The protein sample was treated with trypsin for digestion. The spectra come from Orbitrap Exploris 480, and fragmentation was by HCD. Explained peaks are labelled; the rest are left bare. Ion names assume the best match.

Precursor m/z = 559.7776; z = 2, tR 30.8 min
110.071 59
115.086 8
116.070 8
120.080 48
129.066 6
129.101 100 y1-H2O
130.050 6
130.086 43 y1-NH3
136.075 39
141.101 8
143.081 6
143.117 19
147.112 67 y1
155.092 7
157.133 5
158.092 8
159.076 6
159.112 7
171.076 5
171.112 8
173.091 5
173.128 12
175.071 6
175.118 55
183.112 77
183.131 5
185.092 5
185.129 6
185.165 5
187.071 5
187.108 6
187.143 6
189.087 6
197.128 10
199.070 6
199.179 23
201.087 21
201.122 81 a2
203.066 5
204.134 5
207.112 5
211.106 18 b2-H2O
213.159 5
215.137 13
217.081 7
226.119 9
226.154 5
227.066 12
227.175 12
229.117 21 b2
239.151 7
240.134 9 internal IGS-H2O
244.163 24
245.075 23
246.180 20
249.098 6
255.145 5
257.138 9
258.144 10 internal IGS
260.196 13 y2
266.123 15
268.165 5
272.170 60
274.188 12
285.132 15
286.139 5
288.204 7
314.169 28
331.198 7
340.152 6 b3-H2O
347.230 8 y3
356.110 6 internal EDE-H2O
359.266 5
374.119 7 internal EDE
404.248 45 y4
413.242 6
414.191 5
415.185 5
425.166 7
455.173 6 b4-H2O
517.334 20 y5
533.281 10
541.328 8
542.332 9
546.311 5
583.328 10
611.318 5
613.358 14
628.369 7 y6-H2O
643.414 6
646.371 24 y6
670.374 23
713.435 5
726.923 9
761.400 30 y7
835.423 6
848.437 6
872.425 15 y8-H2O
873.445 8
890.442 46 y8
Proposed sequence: EVEDEIGSLK
Chance of being right: 99%
Modifications: none | Observed mass: 1117.541 Da | Order not fixed by the main ion series: E1-V2